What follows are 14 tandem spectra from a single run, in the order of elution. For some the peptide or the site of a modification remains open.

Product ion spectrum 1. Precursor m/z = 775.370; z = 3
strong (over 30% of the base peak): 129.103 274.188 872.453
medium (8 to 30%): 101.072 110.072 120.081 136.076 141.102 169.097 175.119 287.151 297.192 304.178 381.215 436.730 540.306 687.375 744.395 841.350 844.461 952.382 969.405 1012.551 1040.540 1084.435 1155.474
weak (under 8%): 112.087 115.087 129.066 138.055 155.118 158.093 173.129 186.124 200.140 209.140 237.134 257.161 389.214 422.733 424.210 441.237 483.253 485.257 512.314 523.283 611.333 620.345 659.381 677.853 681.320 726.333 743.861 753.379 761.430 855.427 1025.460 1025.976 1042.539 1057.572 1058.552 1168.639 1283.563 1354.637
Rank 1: FRHVFGQPAKADQC(+57.02)YEDVR with an M+1 precursor [0.90]
PTMs: carbamidomethylation on C14; Bonds covered: 16 of 18; Taxon: Homo sapiens; Order not fixed by the main ion series: F1-R2, Y15-E16
Annotation:
101.072  imm(Q)
110.072  imm(H)
112.087  imm(R-NH3)
120.081  imm(F)
136.076  imm(Y)
141.102  int PA-CO
158.093  y1-NH3
169.097  int PA
175.119  y1
200.140  int AK
209.140  int HV-CO
237.134  int HV
257.161  y2-NH3
274.188  y2
287.151  b2-NH3
297.192  int PAK
304.178  b2
389.214  y3
424.210  b3-NH3
436.730  b7++
441.237  b3
483.253  int PAKAD
485.257  b8++
523.283  b4-NH3
540.306  b4
611.333  b11-H2O++
620.345  b11++
659.381  a5
677.853  b12++
681.320  y5
687.375  b5
726.333  y12++
744.395  b6
841.350  y6
844.461  a7
855.427  b7-NH3
872.453  b7
952.382  y7-NH3
969.405  y7
1012.551  a9
1025.460  b17++
1040.540  b9
1084.435  y8
1155.474  y9
1168.639  b10
1283.563  y10

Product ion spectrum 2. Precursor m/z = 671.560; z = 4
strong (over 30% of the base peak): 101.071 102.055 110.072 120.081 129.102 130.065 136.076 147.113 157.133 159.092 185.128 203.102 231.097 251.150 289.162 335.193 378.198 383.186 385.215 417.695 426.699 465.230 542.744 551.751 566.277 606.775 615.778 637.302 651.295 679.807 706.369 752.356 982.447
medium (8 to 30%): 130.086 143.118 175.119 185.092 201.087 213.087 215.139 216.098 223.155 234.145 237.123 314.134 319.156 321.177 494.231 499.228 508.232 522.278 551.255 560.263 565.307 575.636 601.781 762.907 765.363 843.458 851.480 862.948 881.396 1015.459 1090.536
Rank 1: RVEHN(+0.98)QSYSQAGITETEWTSGSSK [0.98]
PTMs: deamidation on N5; Bonds covered: 20 of 23; Taxon: Homo sapiens; Order not fixed by the main ion series: R1-E3, T14-E15
Annotation:
101.071  imm(Q)
102.055  imm(E)
110.072  imm(H)
120.081  b2-NH3++
129.102  y1-H2O
130.086  y1-NH3
136.076  imm(Y)
147.113  y1
159.092  imm(W)
203.102  int TE-CO
213.087  int TE-H2O
215.139  int IT
216.098  int QS
231.097  int TE
234.145  y2
319.156  b5++
321.177  y3
378.198  y4
383.186  b6++
385.215  b3
417.695  b7-H2O++
426.699  b7++
465.230  y5
499.228  b8-H2O++
508.232  b8++
522.278  b4
542.744  b9-H2O++
551.751  b9++
566.277  y6
606.775  y11++
615.778  b10++
637.302  b5
651.295  b11++
679.807  b12++
752.356  y7
765.363  b6
881.396  y8
982.447  y9
1015.459  b8

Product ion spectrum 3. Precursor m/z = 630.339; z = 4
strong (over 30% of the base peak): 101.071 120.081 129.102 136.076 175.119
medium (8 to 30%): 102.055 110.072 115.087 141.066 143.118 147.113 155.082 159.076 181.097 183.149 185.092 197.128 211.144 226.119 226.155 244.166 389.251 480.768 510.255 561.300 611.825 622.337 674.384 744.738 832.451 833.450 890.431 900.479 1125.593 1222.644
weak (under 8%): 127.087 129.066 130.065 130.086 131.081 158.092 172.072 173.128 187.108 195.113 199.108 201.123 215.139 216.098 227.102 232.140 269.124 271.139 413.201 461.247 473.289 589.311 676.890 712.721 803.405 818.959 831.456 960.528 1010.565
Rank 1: ASQPPLSDFPKKPPQPELGDLTR [0.90]
PTMs: none; Bonds covered: 9 of 22; Taxon: Homo sapiens; Order not fixed by the main ion series: A1-S2, P4-K12, P14-Q15, P16-E17, G19-D20, L21-T22
Annotation:
101.071  imm(Q)
102.055  imm(E)
120.081  imm(F)
131.081  a2
141.066  b2-H2O
158.092  y1-NH3
159.076  b2
175.119  y1
269.124  b3-H2O
389.251  y3
413.201  int PLSD
510.255  int PPLSD
561.300  y5
611.825  y11++
674.384  y6
744.738  y20+++
900.479  y8
1125.593  y10
1222.644  y11

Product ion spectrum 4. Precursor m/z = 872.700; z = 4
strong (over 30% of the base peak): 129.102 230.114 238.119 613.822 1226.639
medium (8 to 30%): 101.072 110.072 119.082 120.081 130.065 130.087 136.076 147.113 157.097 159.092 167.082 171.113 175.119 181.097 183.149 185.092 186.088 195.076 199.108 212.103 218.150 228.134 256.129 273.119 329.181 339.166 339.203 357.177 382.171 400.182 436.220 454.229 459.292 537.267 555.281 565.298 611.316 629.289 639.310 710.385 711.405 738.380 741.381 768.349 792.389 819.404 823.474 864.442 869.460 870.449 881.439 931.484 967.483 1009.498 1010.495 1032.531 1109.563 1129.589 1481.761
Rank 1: TQPSSQPLQSGQVLPSATPTPSAPPTSQQELQAK with an M+1 precursor [0.90]
PTMs: none; Bonds covered: 11 of 33; Taxon: Homo sapiens; Order not fixed by the main ion series: T1-Q2, P3-Q6, P7-Q9, S10-T20, P21-A23, S27-E30, L31-Q32
Annotation:
101.072  imm(Q)
129.102  y1-H2O
130.087  y1-NH3
147.113  y1
212.103  b2-H2O
218.150  y2
230.114  b2
238.119  int PSA-H2O
256.129  int PSA
273.119  int QSG
329.181  y3-NH3
339.203  int QPL
357.177  int PSAT
400.182  int QPSS
454.229  int PSATP
459.292  y4
555.281  int PSATPT
565.298  y10++
611.316  int PLQSGQ
613.822  y11++
629.289  b6
639.310  int PPTSQQ
741.381  y14++
931.484  y8
967.483  b9
1032.531  y9
1129.589  y10
1226.639  y11
1481.761  y14

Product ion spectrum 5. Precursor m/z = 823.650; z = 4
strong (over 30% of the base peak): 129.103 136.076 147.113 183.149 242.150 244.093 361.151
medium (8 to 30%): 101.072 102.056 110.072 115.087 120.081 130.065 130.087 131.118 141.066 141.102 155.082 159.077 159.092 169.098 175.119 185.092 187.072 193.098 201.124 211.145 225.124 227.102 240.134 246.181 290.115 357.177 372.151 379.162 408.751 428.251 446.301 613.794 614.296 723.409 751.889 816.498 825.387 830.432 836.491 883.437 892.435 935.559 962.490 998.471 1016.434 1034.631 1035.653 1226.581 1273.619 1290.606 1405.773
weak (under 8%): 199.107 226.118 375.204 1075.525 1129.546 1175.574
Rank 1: ADGYPIWSRQDDIDLQKDDEDTREALVK [0.90]
PTMs: none; Bonds covered: 9 of 27; Taxon: Homo sapiens; Order not fixed by the main ion series: A1-D2, P5-I6, W7-D14, L15-K17, D18-D21, T22-L26
Annotation:
101.072  imm(Q)
102.056  imm(E)
129.103  y1-H2O
130.087  y1-NH3
136.076  imm(Y)
147.113  y1
159.077  a2
159.092  imm(W)
187.072  b2
244.093  b3
246.181  y2
357.177  int DLQ
408.751  y7++
816.498  y7
830.432  y14++
892.435  y22+++
962.490  y24+++
1290.606  y11

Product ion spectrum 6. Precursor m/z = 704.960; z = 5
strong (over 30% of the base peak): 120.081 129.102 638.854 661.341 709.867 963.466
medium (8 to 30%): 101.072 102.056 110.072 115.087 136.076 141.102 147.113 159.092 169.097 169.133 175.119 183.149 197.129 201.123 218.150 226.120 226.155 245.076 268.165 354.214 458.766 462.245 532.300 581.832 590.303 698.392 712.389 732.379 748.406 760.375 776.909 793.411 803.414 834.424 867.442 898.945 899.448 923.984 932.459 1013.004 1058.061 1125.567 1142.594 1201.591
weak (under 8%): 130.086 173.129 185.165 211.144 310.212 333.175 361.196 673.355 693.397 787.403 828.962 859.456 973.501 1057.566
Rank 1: ARRPHNAIFVNFEDEEVPKQPLEAAAQTWR with an M+1 precursor [0.45] / ARRPHNAIFVNFEDEEVPKQ(+0.98)PLEAAAQTWR [0.45]
Taxon: Homo sapiens
Annotation (first sequence):
101.072  imm(Q)
102.056  imm(E)
110.072  imm(H)
120.081  imm(F)
159.092  imm(W)
169.133  int VP-CO
175.119  y1
183.149  int PL-CO
197.129  int VP
211.144  int PL
226.120  int QP
226.155  int PK
245.076  int ED
354.214  int PKQ
361.196  y2
458.766  b8++
462.245  y3
532.300  b9++
581.832  b10++
590.303  y4
638.854  b11++
661.341  y5
693.397  int PKQPLE
712.389  b12++
732.379  y6
748.406  y13++
776.909  b13++
793.411  b20+++
803.414  y7
834.424  b14++
898.945  b15++
899.448  b15++ isotope
932.459  y8
963.466  b16++
1013.004  b17++
1125.567  b19++
1142.594  y10

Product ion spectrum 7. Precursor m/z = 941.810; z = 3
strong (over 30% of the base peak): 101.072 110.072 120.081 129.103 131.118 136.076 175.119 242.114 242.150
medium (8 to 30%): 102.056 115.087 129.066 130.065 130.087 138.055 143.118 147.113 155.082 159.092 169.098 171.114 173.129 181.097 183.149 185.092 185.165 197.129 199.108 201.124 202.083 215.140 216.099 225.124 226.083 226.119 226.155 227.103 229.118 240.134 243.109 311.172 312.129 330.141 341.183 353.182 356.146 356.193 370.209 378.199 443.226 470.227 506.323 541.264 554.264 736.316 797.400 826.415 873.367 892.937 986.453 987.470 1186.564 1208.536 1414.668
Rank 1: IQNSQ(+0.98)LQLQLNQDLSILHQDDGSSK [0.25] / IQNSQLQLQLN(+0.98)QDLSILHQDDGSSK [0.20] / IQNSQLQLQ(+0.98)LNQDLSILHQDDGSSK [0.15] / IQNSQLQ(+0.98)LQLNQDLSILHQDDGSSK [0.15]
Positional isomers that this scan does not fully resolve.
Annotation (first sequence):
101.072  imm(Q)
110.072  imm(H)
129.103  y1-H2O
130.087  y1-NH3
147.113  y1
225.124  b2-NH3
242.150  b2
312.129  int QNS-H2O
330.141  int QNS
356.193  b3
370.209  int QLQ
378.199  y4
443.226  b4
541.264  y10-H2O++
554.264  b5-H2O
736.316  y7
873.367  y8
986.453  y9
1186.564  y11
1414.668  y13

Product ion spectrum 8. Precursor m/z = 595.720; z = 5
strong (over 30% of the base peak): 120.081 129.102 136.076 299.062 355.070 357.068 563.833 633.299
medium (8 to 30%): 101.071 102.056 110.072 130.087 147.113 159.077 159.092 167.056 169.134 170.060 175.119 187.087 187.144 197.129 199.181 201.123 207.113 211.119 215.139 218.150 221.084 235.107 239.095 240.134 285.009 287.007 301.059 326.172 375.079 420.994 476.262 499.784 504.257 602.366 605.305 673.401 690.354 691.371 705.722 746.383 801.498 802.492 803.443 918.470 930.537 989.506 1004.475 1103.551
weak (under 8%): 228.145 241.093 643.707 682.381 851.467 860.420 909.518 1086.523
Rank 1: ARFEELNADLFRGTLDPVEKALRDAK [0.99]
PTMs: none; Bonds covered: 13 of 25; Taxon: Homo sapiens; Order not fixed by the main ion series: A1-R2, F3-E4, A8-D9, L10-D16, P17-V18, L22-D24
Annotation:
102.056  imm(E)
120.081  imm(F)
129.102  y1-H2O
130.087  y1-NH3
147.113  y1
201.123  y2-NH3
211.119  b2-NH3
218.150  y2
228.145  b2
326.172  int LDP
476.262  a4
504.257  b4
563.833  y10++
602.366  y5
605.305  a5
633.299  b5
643.707  y17+++
673.401  y6
705.722  y19+++
746.383  b6
801.498  y7
860.420  b7
930.537  y8

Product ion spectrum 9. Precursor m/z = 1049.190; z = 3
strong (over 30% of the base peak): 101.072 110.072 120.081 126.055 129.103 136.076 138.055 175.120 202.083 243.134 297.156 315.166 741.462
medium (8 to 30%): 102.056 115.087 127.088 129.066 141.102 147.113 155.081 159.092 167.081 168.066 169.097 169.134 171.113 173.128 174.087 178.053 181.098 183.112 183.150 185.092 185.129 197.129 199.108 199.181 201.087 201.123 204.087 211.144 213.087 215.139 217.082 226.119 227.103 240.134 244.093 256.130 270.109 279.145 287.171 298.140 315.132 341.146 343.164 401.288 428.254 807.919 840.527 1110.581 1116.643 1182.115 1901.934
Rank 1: NSLLEVN(+0.98)EASSVSEAGPDQTFEVPKDIIR [0.80]
Annotation:
101.072  imm(Q)
102.056  imm(E)
120.081  imm(F)
174.087  a2
175.120  y1
202.083  b2
226.119  int AGP
270.109  int GPD
287.171  a3
297.156  b3-H2O
298.140  b3-NH3
315.166  b3
341.146  int PDQ
401.288  y3
428.254  b4
741.462  y6
807.919  y14++
840.527  y7
1116.643  y9
1901.934  y17

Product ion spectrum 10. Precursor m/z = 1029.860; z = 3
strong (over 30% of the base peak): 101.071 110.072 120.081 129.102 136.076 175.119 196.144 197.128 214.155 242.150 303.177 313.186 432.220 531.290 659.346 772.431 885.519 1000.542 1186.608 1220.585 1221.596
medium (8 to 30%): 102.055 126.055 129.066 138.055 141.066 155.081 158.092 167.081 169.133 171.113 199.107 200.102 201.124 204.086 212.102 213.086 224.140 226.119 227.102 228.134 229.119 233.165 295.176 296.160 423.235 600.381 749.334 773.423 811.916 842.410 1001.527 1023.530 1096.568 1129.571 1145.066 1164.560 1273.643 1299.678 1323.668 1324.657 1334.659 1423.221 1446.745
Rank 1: QLAQTGSLGRTPETAEFLGEDLLQVEQR with an M+1 precursor [0.85]
PTMs: none; Bonds covered: 14 of 27; Taxon: Homo sapiens; Order not fixed by the main ion series: Q1-L2, T5-E16, G19-E20
Annotation:
101.071  a1
102.055  imm(E)
120.081  imm(F)
158.092  y1-NH3
171.113  int LG
175.119  y1
199.107  int TP
200.102  int AQ
201.124  int SL
214.155  a2
224.140  b2-H2O
227.102  int PE
228.134  int QV
229.119  int DL
242.150  b2
295.176  b3-H2O
296.160  b3-NH3
303.177  y2
313.186  b3
423.235  b4-H2O
432.220  y3
531.290  y4
659.346  y5
772.431  y6
811.916  b16-H2O++
885.519  y7
1000.542  y8
1023.530  p-H2O+++
1096.568  b11-NH3
1186.608  y10
1299.678  y11
1323.668  y24++
1423.221  y26++
1446.745  y12

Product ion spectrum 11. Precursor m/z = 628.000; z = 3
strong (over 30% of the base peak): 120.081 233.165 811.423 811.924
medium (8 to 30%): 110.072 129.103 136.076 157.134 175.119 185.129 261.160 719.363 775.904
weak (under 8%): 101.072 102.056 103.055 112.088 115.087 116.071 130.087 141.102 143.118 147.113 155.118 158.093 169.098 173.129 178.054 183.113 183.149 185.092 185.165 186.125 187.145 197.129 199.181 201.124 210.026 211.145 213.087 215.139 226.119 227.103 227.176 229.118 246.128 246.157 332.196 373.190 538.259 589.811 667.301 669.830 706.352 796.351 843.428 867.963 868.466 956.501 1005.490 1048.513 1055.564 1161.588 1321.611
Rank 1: FLALVC(+57.02)ILREESFER [0.99]
PTMs: carbamidomethylation on C6; Bonds covered: 11 of 14; Taxon: Homo sapiens; Order not fixed by the main ion series: I7-R9, F13-E14
Annotation:
102.056  imm(E)
112.088  imm(R-NH3)
120.081  imm(F)
157.134  int LA-CO
158.093  y1-NH3
175.119  y1
185.129  int LA
199.181  int IL-CO
226.119  y3++
227.176  int IL
233.165  a2
261.160  b2
332.196  b3
373.190  int LVC(+57.02)
538.259  y4
589.811  y9++
667.301  y5
669.830  y10++
719.363  y11++
775.904  y12++
796.351  y6
811.423  y13++
811.924  y13++ isotope
867.963  y14++
868.466  y14++ isotope
1048.513  y8-NH3
1161.588  y9-NH3
1321.611  y10-NH3

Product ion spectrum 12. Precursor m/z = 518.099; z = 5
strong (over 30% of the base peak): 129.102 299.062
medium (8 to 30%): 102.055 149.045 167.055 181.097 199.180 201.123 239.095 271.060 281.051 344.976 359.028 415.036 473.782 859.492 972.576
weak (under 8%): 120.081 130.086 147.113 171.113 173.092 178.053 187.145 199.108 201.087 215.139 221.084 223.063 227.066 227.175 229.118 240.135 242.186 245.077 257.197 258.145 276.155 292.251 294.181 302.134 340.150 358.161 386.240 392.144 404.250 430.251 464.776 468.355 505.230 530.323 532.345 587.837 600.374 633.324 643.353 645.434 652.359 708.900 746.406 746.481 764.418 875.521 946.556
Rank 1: LIKIFEDIPTLEDLAETLKKEK [0.99]
PTMs: none; Bonds covered: 16 of 21; Taxon: Homo sapiens; Order not fixed by the main ion series: K3-I4, F5-D7, P9-T10
Annotation:
102.055  imm(E)
120.081  imm(F)
129.102  y1-H2O
130.086  y1-NH3
147.113  y1
199.180  a2
227.175  b2
258.145  y2-H2O
276.155  y2
302.134  int AET
340.150  int EDI-H2O
358.161  int EDI
386.240  y3-H2O
392.144  int FED
404.250  y3
430.251  b7++
464.776  y8-H2O++
468.355  b4
473.782  y8++
505.230  int IFED
530.323  y9++
532.345  y4
587.837  y10++
643.353  y11-H2O++
645.434  y5
652.359  y11++
708.900  y12++
746.481  y6
764.418  b13++
859.492  b7
875.521  y7
946.556  y8
972.576  b8

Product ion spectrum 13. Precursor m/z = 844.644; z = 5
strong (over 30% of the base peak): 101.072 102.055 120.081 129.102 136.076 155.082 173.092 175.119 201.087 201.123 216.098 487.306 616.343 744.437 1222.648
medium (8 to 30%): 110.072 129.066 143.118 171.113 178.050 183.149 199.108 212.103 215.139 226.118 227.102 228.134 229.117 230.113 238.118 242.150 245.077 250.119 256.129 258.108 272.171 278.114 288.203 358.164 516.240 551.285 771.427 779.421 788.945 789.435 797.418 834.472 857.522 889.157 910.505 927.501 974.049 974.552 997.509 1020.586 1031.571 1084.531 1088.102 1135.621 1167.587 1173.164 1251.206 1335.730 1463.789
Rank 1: AEGPTIKNDASQQTNYGVAVLDKEIIQLSDYLKEALQR [0.99]
PTMs: none; Bonds covered: 20 of 37; Taxon: Homo sapiens; Order not fixed by the main ion series: A1-E2, P4-A10, Q12-Y16, G17-V18, A19-V20, K23-I25, A35-Q37
Annotation:
101.072  imm(Q)
102.055  imm(E)
136.076  imm(Y)
143.118  int VA-CO
155.082  int GP
171.113  int VA
173.092  a2
175.119  y1
199.108  int PT
201.087  b2
201.123  int LS
215.139  int TI
216.098  int SQ
228.134  int GVA
229.117  int LD
230.113  a3
238.118  int GPT-H2O
242.150  int IQ
250.119  int NY-CO
256.129  int GPT
258.108  b3
278.114  int NY
487.306  y4
551.285  b6-H2O
616.343  y5
744.437  y6
788.945  y13++
834.472  y22+++
857.522  y7
974.049  y16++
974.552  y16++ isotope
997.509  b10
1020.586  y8
1031.571  y17++
1084.531  b11
1088.102  y18++
1135.621  y9
1173.164  y20++
1222.648  y10
1251.206  y22++
1335.730  y11
1463.789  y12

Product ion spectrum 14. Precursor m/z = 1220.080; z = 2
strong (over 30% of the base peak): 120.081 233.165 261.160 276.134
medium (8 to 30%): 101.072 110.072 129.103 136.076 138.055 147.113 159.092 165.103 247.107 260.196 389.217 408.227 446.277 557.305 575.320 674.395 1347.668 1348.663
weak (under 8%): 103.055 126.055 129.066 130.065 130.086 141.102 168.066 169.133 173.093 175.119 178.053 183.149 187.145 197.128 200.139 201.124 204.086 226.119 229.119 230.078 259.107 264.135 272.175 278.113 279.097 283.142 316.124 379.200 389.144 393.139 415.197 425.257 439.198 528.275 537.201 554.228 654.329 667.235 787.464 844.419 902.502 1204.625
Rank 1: FLFQYDNYGSTAEDIVEWLK with an M+1 precursor [0.85]
PTMs: none; Bonds covered: 10 of 19; Taxon: Homo sapiens; Order not fixed by the main ion series: F1-L2, Q4-Y8, G9-E13
Annotation:
101.072  imm(Q)
120.081  imm(F)
129.103  y1-H2O
130.086  y1-NH3
136.076  imm(Y)
147.113  y1
159.092  imm(W)
173.093  int TA
201.124  int DI-CO
229.119  int DI
230.078  int DN
233.165  a2
260.196  y2
261.160  b2
276.134  int FQ
278.113  int NY
279.097  int YD
389.217  int LFQ
393.139  int YDN
408.227  b3
415.197  int VEW
439.198  int FQY
446.277  y3
554.228  int FQYD
557.305  y4-H2O
575.320  y4
674.395  y5
787.464  y6
902.502  y7
1347.668  y12
1348.663  y12 isotope

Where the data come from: Taxonomy: Homo sapiens. Experimental condition: material: peripheral blood mononuclear cells; treatment: inflammatory stimulation; extract: nuclear proteins; method: Q Exactive LC-MS/MS. Peptides were generated by digestion with trypsin. Fragmented by HCD.